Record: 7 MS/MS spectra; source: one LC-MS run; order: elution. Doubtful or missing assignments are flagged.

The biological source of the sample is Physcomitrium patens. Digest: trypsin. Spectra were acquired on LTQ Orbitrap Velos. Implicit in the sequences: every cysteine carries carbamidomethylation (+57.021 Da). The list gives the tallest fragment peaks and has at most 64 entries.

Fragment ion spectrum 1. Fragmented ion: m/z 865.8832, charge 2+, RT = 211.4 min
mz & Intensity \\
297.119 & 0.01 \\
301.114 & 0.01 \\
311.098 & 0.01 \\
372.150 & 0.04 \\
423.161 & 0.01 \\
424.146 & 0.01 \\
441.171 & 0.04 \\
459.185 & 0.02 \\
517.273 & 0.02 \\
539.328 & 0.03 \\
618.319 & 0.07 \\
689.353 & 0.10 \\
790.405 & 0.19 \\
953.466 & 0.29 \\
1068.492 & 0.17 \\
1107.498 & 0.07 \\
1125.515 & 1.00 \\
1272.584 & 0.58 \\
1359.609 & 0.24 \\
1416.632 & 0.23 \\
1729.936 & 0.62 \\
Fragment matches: 517.27 = y4 | 618.32 = y5 | 689.35 = y6 | 790.41 = y7 | 953.47 = y8 | 1068.49 = y9 | 1125.52 = y10 | 1272.58 = y11 | 1359.61 = y12 | 1416.63 = y13 | 372.15 = b4 | 459.19 = b5 | 1107.50 = y10-H2O | 297.12 = b3-H2O | 441.17 = b5-H2O
Putative peptide: [Acetyl]-ASNGSFGDYTATNLDR (confidence 0.99)
Protein: NAD-dependent epimerase/dehydratase domain-containing protein (LOC112276157, A9TIB8)
Position in protein: 2-17
Taxon: Physcomitrium patens

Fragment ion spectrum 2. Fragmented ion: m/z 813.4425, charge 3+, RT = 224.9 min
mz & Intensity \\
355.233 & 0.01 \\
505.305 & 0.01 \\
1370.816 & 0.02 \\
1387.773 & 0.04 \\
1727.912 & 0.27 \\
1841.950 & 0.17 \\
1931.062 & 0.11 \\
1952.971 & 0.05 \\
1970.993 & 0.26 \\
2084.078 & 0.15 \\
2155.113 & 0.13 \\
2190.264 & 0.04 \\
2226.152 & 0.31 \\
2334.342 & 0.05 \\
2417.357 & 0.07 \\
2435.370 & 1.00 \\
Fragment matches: 1387.77 = y12 | 1727.91 = y15 | 1841.95 = y16 | 1970.99 = y17 | 2084.08 = y18 | 2155.11 = y19 | 2226.15 = y20 | 355.23 = b4 | 1952.97 = y17-H2O
Putative peptide: VIAAIENPQDIIVQSARPYGQR (confidence 0.90)

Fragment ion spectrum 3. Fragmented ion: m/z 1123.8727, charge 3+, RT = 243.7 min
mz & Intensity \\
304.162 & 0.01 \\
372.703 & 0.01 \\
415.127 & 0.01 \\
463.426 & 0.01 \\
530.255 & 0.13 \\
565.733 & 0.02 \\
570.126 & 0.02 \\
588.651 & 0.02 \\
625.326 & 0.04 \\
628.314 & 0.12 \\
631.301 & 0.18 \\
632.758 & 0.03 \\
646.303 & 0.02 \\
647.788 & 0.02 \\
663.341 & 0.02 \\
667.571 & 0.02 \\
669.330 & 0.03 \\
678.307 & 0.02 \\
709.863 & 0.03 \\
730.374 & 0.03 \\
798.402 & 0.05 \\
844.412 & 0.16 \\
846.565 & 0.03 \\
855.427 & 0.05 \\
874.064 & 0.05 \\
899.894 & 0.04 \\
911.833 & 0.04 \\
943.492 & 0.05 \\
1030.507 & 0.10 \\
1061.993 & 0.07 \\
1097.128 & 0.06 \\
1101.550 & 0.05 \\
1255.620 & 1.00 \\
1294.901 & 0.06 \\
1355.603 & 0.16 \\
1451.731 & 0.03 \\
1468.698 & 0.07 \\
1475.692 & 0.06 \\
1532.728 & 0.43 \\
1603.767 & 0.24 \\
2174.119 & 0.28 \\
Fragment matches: 304.16 = y2 | 530.26 = y4 | 631.30 = y5 | 730.37 = y6 | 844.41 = y7 | 943.49 = y8 | 1030.51 = y9 | 1255.62 = y11 | 628.31 = y11^2 | 709.86 = y12^2 | 1475.69 = y13 | 1532.73 = y14 | 1603.77 = y15 | 798.40 = b8 | 855.43 = b9 | 1355.60 = b15 | 1468.70 = b16 | 625.33 = internal-PQSVNV
Putative peptide: LINEAGAEGAEGGDALGQLAGGYPQSVNVTPEER (confidence 0.90)
Protein: Ubiquitin receptor RAD23 (PHYPA_023237, A0A2K1J1D4)
Position in protein: 138-171
Taxon: Physcomitrium patens

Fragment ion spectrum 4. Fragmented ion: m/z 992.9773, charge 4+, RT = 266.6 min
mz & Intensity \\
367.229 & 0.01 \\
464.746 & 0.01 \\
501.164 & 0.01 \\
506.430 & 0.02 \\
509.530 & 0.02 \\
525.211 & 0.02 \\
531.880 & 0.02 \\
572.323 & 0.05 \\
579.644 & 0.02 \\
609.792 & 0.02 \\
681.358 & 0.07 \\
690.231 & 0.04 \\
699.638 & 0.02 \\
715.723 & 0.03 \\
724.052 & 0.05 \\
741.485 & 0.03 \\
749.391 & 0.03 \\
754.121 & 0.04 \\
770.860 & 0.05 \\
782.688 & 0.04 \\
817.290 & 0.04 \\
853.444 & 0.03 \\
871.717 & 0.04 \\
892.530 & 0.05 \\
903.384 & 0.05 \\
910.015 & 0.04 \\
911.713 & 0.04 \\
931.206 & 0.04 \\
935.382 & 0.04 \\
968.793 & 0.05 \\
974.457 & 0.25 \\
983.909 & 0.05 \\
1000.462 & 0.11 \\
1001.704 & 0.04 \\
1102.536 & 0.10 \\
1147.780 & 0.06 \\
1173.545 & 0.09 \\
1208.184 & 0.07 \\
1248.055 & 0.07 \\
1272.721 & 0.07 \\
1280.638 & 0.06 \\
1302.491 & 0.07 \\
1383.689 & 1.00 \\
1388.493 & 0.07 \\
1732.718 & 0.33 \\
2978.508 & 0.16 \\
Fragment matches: 572.32 = y5 | 974.46 = y9 | 1173.55 = y11 | 1383.69 = y13 | 903.38 = b9 | 1000.46 = b10 | 1732.72 = b18
Putative peptide: [Gln->pyro-Glu]-QNAPSTPHSPPGM[Oxidation]SGSEAPLGVISSTVPLAQGSEEPVSNR (confidence 0.60)

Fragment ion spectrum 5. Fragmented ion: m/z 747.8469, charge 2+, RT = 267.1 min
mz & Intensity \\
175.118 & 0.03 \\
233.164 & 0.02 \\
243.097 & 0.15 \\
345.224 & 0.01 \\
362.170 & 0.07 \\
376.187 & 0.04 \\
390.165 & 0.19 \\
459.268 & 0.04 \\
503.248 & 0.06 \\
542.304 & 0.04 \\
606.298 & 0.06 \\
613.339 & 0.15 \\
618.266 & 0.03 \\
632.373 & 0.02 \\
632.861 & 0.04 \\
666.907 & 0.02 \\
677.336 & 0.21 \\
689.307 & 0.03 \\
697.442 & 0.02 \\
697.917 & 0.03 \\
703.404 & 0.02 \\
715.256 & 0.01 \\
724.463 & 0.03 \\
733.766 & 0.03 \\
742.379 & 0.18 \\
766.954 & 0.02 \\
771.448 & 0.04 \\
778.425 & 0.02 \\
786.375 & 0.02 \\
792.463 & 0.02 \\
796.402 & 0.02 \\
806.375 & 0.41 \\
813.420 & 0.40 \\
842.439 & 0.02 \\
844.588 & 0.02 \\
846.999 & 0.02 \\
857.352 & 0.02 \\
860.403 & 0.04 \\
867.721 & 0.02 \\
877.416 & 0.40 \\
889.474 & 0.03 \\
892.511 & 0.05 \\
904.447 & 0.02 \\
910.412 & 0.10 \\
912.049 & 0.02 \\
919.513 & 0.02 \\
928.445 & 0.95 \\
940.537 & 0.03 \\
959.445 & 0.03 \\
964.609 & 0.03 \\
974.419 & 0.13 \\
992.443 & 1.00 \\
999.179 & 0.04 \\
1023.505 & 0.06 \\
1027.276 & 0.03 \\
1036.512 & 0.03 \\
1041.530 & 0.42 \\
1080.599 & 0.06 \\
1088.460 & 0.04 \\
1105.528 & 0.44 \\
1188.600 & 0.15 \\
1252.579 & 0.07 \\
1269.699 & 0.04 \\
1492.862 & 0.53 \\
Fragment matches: 175.12 = y1 | 345.22 = y3 | 459.27 = y4 | 606.30 = y5 | 677.34 = y6 | 806.38 = y7 | 877.42 = y8 | 992.44 = y9 | 1105.53 = y10 | 243.10 = b2 | 390.17 = b3 | 503.25 = b4 | 689.31 = b6 | 542.30 = y5-CH4SO | 613.34 = y6-CH4SO | 742.38 = y7-CH4SO | 813.42 = y8-CH4SO | 928.45 = y9-CH4SO | 1041.53 = y10-CH4SO | 1188.60 = y11-CH4SO | 362.17 = a3 | 376.19 = internal-FLD
Putative peptide: [Acetyl]-AEFLDAEAM[Oxidation]NGIR (confidence 0.99)
Protein: Protein transport protein SEC23 (LOC112280206, A0A2K1KWG9)
Position in protein: 2-14
Taxon: Physcomitrium patens

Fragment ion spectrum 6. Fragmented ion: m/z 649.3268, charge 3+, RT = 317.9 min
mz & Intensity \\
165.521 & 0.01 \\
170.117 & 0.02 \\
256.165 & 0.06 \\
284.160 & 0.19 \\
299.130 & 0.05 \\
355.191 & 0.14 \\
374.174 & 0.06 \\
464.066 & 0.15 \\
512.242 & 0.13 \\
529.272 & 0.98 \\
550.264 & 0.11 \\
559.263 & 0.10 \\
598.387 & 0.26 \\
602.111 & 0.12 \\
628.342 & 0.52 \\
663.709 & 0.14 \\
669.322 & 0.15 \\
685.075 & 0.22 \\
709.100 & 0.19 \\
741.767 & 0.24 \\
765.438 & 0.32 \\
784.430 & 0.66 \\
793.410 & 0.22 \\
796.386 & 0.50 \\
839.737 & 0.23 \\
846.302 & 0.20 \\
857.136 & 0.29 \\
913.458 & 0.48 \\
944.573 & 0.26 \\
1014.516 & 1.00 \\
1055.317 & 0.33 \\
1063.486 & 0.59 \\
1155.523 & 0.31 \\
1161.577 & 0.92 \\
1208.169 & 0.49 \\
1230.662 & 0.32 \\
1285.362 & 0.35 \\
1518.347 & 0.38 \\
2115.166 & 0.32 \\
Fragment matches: 529.27 = y4 | 628.34 = y5 | 784.43 = y7 | 913.46 = y8 | 1014.52 = y9 | 1161.58 = y10 | 796.39 = y14^2 | 284.16 = b3 | 355.19 = b4 | 512.24 = y4-NH3 | 256.17 = a3
Putative peptide: [Acetyl]-GALAGPEFFTEGVVPEQR (confidence 0.90)
Protein: TauD/TfdA-like domain-containing protein (LOC112292898, A9TK28)
Position in protein: 2-19
Taxon: Physcomitrium patens

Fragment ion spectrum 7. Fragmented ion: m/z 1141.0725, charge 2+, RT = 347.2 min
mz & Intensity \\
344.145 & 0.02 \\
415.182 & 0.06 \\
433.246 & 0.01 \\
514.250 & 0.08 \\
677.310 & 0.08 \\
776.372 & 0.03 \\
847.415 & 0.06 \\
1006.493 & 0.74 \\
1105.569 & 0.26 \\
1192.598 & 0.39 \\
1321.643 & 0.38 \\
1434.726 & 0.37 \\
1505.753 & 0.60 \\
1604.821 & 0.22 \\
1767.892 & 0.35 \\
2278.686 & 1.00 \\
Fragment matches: 1006.49 = y9 | 1105.57 = y10 | 1192.60 = y11 | 1321.64 = y12 | 1434.73 = y13 | 1505.75 = y14 | 1604.82 = y15 | 1767.89 = y16 | 344.15 = b3 | 415.18 = b4 | 514.25 = b5 | 677.31 = b6 | 776.37 = b7 | 847.42 = b8 | 433.25 = internal-AVYV
Putative peptide: DDLAVYVALESVPAEYVNASR (confidence 0.99)
Protein: Translation elongation factor EF1B beta/delta subunit guanine nucleotide exchange domain-containing protein (LOC112287604, A9T0G3)
Position in protein: 34-54
Taxon: Physcomitrium patens